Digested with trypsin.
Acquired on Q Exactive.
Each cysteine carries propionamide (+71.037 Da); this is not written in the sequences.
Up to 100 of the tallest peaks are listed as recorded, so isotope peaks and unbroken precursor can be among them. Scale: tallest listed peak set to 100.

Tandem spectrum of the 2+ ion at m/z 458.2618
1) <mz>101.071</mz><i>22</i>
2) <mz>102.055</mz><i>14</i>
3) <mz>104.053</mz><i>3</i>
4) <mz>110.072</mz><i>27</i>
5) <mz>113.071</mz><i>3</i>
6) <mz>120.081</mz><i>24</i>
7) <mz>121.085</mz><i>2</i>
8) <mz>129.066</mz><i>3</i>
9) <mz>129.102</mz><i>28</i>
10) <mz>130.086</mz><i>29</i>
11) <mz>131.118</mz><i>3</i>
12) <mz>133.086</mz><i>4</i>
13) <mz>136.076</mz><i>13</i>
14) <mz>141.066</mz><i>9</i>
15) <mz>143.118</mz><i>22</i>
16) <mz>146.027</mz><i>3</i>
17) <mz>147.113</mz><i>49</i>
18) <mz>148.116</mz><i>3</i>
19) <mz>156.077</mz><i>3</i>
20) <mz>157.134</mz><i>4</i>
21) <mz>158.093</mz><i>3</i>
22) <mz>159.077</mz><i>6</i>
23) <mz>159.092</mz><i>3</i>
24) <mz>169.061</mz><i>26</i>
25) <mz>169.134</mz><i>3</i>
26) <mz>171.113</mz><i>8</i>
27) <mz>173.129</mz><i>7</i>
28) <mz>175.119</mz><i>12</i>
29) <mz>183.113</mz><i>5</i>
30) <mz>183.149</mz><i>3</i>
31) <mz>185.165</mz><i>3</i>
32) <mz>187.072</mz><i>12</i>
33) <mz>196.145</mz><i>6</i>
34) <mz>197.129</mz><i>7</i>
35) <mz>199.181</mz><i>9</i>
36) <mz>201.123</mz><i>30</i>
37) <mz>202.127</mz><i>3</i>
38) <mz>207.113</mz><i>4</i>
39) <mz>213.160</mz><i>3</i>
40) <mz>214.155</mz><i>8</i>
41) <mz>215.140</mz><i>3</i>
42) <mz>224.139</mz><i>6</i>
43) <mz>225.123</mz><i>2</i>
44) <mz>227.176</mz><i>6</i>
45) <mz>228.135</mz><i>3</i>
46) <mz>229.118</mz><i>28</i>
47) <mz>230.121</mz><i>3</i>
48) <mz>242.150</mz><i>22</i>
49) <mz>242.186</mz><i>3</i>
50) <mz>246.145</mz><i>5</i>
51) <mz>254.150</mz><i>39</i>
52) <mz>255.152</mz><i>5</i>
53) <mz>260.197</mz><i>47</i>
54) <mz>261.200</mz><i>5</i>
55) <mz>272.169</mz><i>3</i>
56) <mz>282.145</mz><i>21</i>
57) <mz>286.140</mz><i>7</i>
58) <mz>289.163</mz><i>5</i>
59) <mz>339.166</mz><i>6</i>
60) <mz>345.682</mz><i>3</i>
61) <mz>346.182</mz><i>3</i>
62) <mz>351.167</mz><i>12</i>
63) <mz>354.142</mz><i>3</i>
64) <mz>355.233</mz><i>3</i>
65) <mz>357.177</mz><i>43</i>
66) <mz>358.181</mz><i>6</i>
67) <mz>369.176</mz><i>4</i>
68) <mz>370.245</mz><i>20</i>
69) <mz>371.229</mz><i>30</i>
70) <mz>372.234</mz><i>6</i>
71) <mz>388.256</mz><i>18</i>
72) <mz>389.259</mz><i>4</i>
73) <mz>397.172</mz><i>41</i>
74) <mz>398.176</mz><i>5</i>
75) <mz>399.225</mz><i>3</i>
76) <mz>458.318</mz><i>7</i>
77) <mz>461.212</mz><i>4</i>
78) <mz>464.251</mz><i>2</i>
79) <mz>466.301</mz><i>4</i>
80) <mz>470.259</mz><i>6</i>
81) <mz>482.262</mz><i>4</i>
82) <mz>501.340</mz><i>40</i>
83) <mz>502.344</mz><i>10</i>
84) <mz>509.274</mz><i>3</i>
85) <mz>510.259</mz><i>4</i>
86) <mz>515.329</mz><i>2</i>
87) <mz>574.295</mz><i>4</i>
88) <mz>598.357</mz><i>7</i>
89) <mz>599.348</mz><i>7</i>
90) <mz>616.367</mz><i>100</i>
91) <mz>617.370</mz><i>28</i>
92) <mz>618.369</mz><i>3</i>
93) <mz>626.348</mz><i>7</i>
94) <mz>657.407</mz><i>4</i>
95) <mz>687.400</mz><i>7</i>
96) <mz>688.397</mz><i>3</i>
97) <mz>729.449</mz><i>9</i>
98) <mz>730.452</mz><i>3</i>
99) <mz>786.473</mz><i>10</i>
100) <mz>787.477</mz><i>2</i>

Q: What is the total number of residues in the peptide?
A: The peptide has 8 residues.

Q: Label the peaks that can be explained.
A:
147.113 y1
260.197 y2
388.256 y3
501.340 y4
616.367 y5
729.449 y6
786.473 y7
187.072 b2
129.102 y1-18
130.086 y1-17
242.186 y2-18
370.245 y3-18
371.229 y3-17
598.357 y5-18
169.061 b2-18
282.145 b3-18
397.172 b4-18
510.259 b5-18
102.055 a1
159.077 a2
143.118 int(GI-28)
171.113 int(GI)
201.123 int(ID-28)
214.155 int(LQ-28)
229.118 int(ID)
242.150 int(LQ)
286.140 int(GID)
355.233 int(LQI)
357.177 int(DLQ)
399.225 int(GIDL)
470.259 int(IDLQ)
101.071 imm(Q)
148.116 y1 M+1
202.127 int(ID-28) M+1
230.121 int(ID) M+1
261.200 y2 M+1
358.181 int(DLQ) M+1
372.234 y3-17 M+1
389.259 y3 M+1
398.176 b4-18 M+1
502.344 y4 M+1
617.370 y5 M+1
618.369 y5 M+2
730.452 y6 M+1
787.477 y7 M+1

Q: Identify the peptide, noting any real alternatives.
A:
  EGIDLQIK, secure, 99%